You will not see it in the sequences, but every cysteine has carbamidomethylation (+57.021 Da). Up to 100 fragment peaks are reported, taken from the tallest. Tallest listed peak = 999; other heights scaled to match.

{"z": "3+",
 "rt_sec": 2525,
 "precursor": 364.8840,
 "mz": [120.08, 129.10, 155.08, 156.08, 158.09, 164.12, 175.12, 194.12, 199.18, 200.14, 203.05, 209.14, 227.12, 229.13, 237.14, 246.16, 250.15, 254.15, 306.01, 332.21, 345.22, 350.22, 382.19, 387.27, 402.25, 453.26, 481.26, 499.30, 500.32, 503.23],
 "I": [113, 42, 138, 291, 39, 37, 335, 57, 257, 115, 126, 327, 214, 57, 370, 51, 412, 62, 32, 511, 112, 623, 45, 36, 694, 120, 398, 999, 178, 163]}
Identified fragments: y1 +R 175.12 | y2 +A 246.16 | y3 +V 345.22 | y4 +G 402.25 | y5 +P 499.30 | y5^2+ 250.15 | b2 +HV 237.14 | b3 +I 350.22 | b4 +M 481.26 | y1-17 158.09 | y2-17 229.13 | b3-18 332.21 | a2 209.14 | a4 453.26 | internal-PG 155.08 | internal-PGV 254.15
Likeliest peptide: HVIMLPGVAR
Confidence: very strong
Theoretical neutral mass: 1091.6274 Da
Precursor mass error: +2.6 ppm
Protein: DgoK, 2-dehydro-3-deoxygalactonokinase (dgoK, Q579F6)
Location: 106-115
Measured neutral mass: 1091.630 Da
Residues whose order the peaks leave open: H1-V2

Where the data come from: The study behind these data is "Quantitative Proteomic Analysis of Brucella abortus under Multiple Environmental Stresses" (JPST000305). Organism of origin: Brucella abortus. The sample: strain: 104-M; material: cells. Proteins were proteolysed with trypsin. Acquired on Q Exactive.